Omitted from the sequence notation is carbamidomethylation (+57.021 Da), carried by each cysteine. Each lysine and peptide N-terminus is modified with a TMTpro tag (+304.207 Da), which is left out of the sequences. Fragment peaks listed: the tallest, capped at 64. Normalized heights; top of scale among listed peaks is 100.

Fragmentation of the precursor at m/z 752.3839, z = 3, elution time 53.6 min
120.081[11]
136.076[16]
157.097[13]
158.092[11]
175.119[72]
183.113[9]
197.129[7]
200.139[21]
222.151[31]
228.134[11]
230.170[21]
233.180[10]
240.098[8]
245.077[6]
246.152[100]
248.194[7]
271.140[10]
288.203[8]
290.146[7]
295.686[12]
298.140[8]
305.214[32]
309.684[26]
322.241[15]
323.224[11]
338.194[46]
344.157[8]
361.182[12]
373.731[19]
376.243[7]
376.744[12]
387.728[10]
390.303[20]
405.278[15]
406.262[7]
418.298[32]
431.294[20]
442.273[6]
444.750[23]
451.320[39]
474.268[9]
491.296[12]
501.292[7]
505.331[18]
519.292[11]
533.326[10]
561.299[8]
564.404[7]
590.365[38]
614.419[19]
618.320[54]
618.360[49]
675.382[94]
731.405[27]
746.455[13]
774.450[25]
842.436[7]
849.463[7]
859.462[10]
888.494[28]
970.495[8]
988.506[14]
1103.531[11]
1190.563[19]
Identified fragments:
175.119 → y1+
290.146 → y2+
361.182 → y3+
474.268 → y4+
561.299 → y5+
618.320 → y6+
731.405 → y7+
859.462 → y8+
988.506 → y9+
1103.531 → y10+
1190.563 → y11+
158.092 → y1-NH3+
344.157 → y3-NH3+
842.436 → y8-NH3+
970.495 → y9-H2O+
519.292 → b2-CH4SO+
618.360 → b3-CH4SO+
675.382 → b4-CH4SO+
774.450 → b5-CH4SO+
888.494 → b6-CH4SO+
271.140 → int(GVN)
305.214 → intact tag
Putative peptide: M[+15.9949]MVGVNISDEQLGSIADR
ID confidence: 70%
Not ruled out: MM[+15.9949]VGVNISDEQLGSIADR 30%
Too few site-determining ions to place the modification firmly.
Neutral mass: 2254.130 Da

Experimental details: Sample origin: Rattus norvegicus. Conditions of this sample: material: whole brain. Enzyme: trypsin. Acquisition details: instrument Orbitrap Fusion, fragmentation HCD.